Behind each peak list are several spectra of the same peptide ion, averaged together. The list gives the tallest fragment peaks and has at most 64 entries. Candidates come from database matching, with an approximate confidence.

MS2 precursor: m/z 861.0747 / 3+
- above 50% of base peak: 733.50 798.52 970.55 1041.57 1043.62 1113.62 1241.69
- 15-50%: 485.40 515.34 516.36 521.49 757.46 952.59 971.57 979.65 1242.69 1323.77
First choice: EYHLVDGGVAANNPTM[+15.9949]VAM[+15.9949]SMLTK
Probability: 25%
Lower-ranked matches: EYHLVDGGVAANNPTM[+15.9949]VAMSM[+15.9949]LTK (prob. 20%); EYHLVDGGVAANNPTMVAM[+15.9949]SM[+15.9949]LTK (prob. 15%); something unlisted (prob. 40%)
Fragment assignments under the best match:
y9	1043.62
y11	1241.69
b6	757.46
b10	1041.57
b10^2	521.49
b9 or y19^2	970.55
y11+i	1242.69

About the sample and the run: In terms of species, the sample is from Zea mays. Fragmented using HCD. Low-resolution MS/MS; allow 0.5 m/z on fragment masses.